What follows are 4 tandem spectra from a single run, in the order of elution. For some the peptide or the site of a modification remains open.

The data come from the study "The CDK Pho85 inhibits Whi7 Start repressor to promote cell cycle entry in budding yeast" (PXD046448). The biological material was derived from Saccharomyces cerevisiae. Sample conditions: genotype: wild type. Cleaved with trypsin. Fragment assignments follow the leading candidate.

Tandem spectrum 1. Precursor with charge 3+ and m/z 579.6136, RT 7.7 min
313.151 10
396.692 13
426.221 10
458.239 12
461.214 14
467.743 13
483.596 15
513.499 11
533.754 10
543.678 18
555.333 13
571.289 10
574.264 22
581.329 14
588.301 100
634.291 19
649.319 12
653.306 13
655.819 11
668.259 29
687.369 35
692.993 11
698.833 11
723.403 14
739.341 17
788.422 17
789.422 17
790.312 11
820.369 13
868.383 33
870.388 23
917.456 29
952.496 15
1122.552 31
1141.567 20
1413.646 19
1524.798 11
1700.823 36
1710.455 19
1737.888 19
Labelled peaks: y5 = 588.301, y6 +V = 687.369, y7 +T = 788.422, y8 +E = 917.456, b5 = 634.291, b6 +W = 820.369, y11-NH3++ = 649.319, b7-H3PO4++ = 426.221, b8-H3PO4 = 952.496, y7 isotope = 789.422
Shortlist:
1. LKT[Phospho]PNWETVNETPK, probability 0.90
Elemental formula: C74H118N19O27P | Precursor error: +0.4 ppm | Organism: Saccharomyces cerevisiae

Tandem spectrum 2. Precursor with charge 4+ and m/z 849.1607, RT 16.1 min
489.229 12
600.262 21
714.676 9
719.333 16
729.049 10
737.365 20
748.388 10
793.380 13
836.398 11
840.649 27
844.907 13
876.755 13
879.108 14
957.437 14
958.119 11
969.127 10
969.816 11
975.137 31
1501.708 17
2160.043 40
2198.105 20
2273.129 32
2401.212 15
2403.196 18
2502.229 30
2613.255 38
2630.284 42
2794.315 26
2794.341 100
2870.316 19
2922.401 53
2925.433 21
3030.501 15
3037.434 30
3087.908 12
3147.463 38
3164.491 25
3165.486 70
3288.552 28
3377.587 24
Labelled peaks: nothing assigned
Shortlist: unknown

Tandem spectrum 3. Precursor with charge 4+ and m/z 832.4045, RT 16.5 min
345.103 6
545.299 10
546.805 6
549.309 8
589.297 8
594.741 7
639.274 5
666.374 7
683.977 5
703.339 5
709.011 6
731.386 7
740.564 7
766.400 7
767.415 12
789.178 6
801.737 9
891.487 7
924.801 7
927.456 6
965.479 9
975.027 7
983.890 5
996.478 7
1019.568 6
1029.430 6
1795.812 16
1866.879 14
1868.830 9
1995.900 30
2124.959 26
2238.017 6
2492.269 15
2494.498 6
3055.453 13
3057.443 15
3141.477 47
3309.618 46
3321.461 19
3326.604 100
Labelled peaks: y14 = 1795.812, y15 +A = 1866.879, y16 +E = 1995.900, y17 +E = 2124.959, y18 +L = 2238.017, y25 = 3055.453, b10++ = 545.299, b12++ +LE = 666.374, b14++ +EA = 766.400, p = 3326.604, internal N[Deamidated]ND = 345.103
Shortlist:
1. LASYLDKVQALEEAN[Deamidated]NDLENKIQDWYDK, probability 0.20
2. LASYLDKVQALEEANN[Deamidated]DLENKIQDWYDK, probability 0.20
3. LASYLDKVQALEEANNDLEN[Deamidated]KIQDWYDK, probability 0.15
4. LASYLDKVQALEEANNDLENKIQ[Deamidated]DWYDK, probability 0.05
The doubt is over which residue is modified.

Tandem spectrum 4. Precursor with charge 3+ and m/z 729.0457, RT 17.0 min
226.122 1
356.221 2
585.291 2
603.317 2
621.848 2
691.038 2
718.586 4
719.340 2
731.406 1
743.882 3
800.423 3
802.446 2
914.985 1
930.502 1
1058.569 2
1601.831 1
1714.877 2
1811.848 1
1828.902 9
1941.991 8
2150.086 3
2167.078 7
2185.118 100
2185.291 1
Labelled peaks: y5 = 603.317, y6 +K = 731.406, y7 +A = 802.446, y8 +Q = 930.502, y9 +Q = 1058.569, y11++ +AL = 621.848, y13++ +ED = 743.882, y14++ +L = 800.423, y15 +D = 1714.877, y16 +N = 1828.902, y17 +L = 1941.991, b5 = 585.291, b2-NH3 = 226.122
Shortlist:
1. NKLNDLEDALQQAKEDLAR isolated at M+1, probability 0.80